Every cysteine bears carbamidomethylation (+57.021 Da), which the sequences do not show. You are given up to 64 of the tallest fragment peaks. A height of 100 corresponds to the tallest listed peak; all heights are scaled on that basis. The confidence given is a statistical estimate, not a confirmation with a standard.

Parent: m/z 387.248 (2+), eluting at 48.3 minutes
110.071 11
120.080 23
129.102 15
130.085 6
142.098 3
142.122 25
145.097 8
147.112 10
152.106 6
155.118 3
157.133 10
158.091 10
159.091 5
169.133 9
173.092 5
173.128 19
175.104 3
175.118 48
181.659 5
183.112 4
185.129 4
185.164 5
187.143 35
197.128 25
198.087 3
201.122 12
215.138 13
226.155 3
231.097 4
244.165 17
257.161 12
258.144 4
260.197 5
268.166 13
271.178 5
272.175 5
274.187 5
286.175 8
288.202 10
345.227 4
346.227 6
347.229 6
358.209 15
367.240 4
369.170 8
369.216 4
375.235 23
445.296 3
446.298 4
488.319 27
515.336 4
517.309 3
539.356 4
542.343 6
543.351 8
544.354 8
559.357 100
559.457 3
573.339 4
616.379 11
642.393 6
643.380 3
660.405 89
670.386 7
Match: ITAITVR (confidence 99%)
Mods: none
Chemical formula: C34H64N10O10
Intensity explained: 64%
Observed mass: 772.481 Da
Ions assigned: 145.097 int TA-CO, 157.133 int AI-CO, 158.091 y(1)-NH3, 173.092 int TA, 173.128 int TV-CO, 175.118 y(1), 183.112 int TV-H2O, 185.129 int AI, 187.143 a(2), 197.128 b(2)-H2O, 201.122 int TV, 215.138 b(2), 257.161 y(2)-NH3, 268.166 b(3)-H2O, 271.178 y(5)-H2O(2+), 274.187 y(2), 286.175 b(3), 358.209 y(3)-NH3, 375.235 y(3), 488.319 y(4), 559.357 y(5), 642.393 y(6)-H2O, 643.380 y(6)-NH3, 660.405 y(6)

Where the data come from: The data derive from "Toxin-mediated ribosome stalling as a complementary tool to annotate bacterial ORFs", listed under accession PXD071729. In terms of species, the sample is from Mycobacterium tuberculosis H37Rv. Digest: trypsin. Data acquired on Orbitrap Eclipse.